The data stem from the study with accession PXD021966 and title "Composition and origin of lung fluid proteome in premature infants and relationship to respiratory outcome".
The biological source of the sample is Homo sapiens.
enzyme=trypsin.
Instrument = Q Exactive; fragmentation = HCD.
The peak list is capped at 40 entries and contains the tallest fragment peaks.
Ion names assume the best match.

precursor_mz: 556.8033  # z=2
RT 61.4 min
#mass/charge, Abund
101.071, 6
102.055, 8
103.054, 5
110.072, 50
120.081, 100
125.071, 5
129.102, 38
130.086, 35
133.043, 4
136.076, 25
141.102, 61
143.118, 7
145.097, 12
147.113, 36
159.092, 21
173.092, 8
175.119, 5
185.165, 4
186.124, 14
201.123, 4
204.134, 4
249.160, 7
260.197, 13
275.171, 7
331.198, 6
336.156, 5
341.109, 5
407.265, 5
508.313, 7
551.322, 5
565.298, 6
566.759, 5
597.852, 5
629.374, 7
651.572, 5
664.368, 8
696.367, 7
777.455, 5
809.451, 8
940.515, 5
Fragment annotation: {"120.08": "imm. F", "129.10": "y1-H2O", "130.09": "y1-NH3", "136.08": "imm. Y", "145.10": "a2", "147.11": "y1", "173.09": "b2", "331.20": "y3", "336.16": "b3", "565.30": "y5", "664.37": "y6", "777.46": "y7", "940.52": "y8"}
Candidates, best first: {"TAYLVFSPSK": "very high, 99%"}
Mods: none; Formula: C53H81N11O15; Calculated mass: 1111.5914 Da; Intensity explained: 51%; Bonds covered: 6 of 9; Source protein: Alpha-2-macroglobulin (A2M, P01023); Position in protein: 447-456; Precursor neutral mass: 1111.592 Da; Termini: one end was not made by the enzyme; Order not shown by the fragments: T1-A2, F6-S7, P8-S9